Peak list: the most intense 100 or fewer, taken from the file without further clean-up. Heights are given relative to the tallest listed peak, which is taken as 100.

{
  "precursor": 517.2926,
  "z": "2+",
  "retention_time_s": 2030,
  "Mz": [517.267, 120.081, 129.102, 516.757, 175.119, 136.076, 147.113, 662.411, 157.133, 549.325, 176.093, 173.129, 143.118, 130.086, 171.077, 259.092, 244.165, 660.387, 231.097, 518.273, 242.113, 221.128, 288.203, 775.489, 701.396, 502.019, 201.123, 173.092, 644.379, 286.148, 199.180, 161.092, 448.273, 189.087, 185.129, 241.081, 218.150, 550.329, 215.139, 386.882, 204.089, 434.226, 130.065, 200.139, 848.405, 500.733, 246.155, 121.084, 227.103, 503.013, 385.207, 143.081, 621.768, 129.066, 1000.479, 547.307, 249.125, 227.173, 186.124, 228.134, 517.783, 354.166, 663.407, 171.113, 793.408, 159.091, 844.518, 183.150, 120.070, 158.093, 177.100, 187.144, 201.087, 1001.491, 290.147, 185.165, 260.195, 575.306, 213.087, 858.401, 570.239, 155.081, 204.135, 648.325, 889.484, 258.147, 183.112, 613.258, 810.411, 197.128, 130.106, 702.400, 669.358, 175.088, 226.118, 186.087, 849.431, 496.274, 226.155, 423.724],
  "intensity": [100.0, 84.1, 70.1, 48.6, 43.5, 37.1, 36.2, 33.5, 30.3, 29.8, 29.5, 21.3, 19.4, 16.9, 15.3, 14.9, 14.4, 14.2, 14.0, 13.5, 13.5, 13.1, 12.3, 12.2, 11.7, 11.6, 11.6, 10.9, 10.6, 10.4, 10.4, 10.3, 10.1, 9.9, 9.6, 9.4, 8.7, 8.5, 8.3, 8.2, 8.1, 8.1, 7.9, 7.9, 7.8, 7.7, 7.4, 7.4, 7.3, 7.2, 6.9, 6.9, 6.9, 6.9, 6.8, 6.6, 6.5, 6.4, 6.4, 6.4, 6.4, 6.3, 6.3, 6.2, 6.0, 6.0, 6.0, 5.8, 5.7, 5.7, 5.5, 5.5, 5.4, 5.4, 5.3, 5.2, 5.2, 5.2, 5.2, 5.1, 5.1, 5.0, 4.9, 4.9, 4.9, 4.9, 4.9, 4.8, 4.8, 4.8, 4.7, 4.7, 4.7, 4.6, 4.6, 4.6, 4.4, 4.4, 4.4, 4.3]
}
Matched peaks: y1+ at 147.11, y2+ at 260.20, y4+ at 448.27, y5+ at 549.33, y6+ at 662.41, y7+ at 775.49, b2+ at 259.09, y1-H2O+ at 129.10, y1-NH3+ at 130.09, b2-H2O+ at 241.08, b3-H2O+ at 354.17, b6-H2O+ at 669.36, a2+ at 231.10, y1-H2O+ iso1 at 130.11, y5+ iso1 at 550.33
First choice: EEILTTSLK
ID confidence: 0.99
Other possibilities: nothing close
PTMs: none | Bond coverage: 6 of 8 | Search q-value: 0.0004 | Order taken from the database: T6-S7

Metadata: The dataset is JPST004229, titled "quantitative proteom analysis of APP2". The sample is from Arabidopsis thaliana. The study examines how Rubisco large subunit (RbcL) in Arabidopsis is processed at its N-terminus by chloroplast aminopeptidases (MetAP1C, AMPP2) and the acetyltransferase GNAT7. It asks how disrupting this pathway affects Rubisco assembly, stimulation and stability. This dataset is a quantitative proteome analysis related to AMPP2. The peptides come from proteins digested with trypsin. Fragmentation: HCD; instrument: Orbitrap Exploris 480.